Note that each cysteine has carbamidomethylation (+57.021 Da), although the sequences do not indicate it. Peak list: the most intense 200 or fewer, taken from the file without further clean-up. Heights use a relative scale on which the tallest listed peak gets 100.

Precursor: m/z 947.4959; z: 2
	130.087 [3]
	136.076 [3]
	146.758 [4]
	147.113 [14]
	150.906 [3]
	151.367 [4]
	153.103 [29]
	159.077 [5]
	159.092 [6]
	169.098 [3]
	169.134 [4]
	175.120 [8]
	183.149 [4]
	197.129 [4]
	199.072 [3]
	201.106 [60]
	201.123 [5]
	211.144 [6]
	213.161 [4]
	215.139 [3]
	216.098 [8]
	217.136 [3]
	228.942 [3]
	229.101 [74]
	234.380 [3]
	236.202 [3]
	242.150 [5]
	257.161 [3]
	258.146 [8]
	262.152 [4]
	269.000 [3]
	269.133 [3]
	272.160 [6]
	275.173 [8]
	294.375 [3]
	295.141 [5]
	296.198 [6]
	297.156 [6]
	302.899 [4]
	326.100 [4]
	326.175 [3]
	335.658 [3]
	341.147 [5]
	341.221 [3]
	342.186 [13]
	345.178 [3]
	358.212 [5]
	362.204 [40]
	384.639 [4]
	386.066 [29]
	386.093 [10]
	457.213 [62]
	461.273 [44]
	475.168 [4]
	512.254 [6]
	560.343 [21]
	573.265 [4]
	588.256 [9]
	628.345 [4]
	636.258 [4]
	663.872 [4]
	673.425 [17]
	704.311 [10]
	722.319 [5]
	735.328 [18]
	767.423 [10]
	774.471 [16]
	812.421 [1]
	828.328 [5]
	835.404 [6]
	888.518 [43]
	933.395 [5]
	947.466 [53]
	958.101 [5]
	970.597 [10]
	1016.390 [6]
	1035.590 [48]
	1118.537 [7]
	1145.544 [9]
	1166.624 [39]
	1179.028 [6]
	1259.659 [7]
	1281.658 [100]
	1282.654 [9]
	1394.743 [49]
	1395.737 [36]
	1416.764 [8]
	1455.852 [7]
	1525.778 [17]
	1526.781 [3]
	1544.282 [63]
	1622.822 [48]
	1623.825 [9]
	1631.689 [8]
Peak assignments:
y1	147.113
y2	275.173
y3	362.204
y4	461.273
y5	560.343
y6	673.425
y7	774.471
y8	888.518
y9	1035.590
y10	1166.624
y11	1281.658
y12	1394.743
y13	1525.778
y14	1622.822
b2	159.077
b3	272.160
y1-NH3	130.087
y2-H2O	257.161
y2-NH3	258.146
y3-NH3	345.178
internal IP-CO	183.149
internal TL-H2O	197.129
internal PM-CO	201.106
internal IP	211.144
internal LV	213.161
internal TL	215.139
internal NT	216.098
internal PM	229.101
internal IPM	342.186
internal PMID	457.213
internal PMIDM	588.256
y11 M+1	1282.654
y12 M+1	1395.737
y13 M+1	1526.781
y14 M+1	1623.825
Ranked matches:
1. TGIPMIDMFNTLVVSQK [99%]
Modified residues: none; Elemental formula: C84H140N20O25S2; Calculated monoisotopic mass: 1892.9740 Da; Precursor error: +1.7 ppm

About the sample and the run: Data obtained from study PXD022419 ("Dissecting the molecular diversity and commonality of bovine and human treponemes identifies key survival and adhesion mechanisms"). Conditions of this sample: organism: Treponema phagedenis; material: cell pellet. Digestion of the proteins employed trypsin. Measured on Q Exactive.